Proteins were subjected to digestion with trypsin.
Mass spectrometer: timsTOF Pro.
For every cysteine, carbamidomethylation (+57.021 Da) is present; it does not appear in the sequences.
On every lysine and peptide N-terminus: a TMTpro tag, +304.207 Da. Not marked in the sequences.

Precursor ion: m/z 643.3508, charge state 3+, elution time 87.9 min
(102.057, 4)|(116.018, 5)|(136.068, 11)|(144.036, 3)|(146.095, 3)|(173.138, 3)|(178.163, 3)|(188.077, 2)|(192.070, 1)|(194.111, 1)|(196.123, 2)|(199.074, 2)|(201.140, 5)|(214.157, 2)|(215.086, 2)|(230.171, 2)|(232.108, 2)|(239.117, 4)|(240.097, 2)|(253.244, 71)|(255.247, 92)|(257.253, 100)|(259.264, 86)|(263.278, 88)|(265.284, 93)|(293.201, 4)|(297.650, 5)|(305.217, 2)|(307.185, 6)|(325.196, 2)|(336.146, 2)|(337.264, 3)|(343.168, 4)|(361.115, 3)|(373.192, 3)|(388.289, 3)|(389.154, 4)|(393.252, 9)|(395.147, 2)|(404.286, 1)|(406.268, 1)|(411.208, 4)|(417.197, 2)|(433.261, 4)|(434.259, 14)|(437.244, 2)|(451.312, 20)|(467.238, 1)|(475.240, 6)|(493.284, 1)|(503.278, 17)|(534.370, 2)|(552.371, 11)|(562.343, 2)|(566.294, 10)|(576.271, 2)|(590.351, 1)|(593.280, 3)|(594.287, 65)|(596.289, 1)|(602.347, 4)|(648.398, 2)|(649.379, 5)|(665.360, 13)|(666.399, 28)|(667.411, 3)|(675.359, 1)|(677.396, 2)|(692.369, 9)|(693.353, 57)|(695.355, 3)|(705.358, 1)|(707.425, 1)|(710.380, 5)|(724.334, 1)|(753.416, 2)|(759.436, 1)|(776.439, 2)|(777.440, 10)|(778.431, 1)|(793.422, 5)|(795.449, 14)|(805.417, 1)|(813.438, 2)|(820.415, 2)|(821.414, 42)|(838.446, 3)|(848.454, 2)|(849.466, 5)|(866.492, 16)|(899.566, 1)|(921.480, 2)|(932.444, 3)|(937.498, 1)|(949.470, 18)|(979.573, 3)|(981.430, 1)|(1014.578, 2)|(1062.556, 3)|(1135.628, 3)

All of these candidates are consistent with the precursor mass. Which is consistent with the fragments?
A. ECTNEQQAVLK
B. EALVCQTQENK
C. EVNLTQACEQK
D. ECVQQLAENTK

Best fit: D
Totals of matched b and y ions: 3 for A, 2 for B, 2 for C and 12 for D.

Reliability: 0.99
Peak annotations:
y3-NH3 2+ 325.196
a1 406.268
b1 434.259
y1 451.312
y2 552.371
a2 566.294
b2-H2O 576.271
b2 594.287
y3-H2O 648.398
y3-NH3 649.379
a3 665.360
y3 666.399
b3-H2O 675.359
b3 693.353
y4-H2O 777.440
y4-NH3 778.431
a4 793.422
y4 795.449
b4 821.414
y5-NH3 849.466
y5 866.492
a5 921.480
b5-NH3 932.444
b5 949.470
y6 979.573
b6 1062.556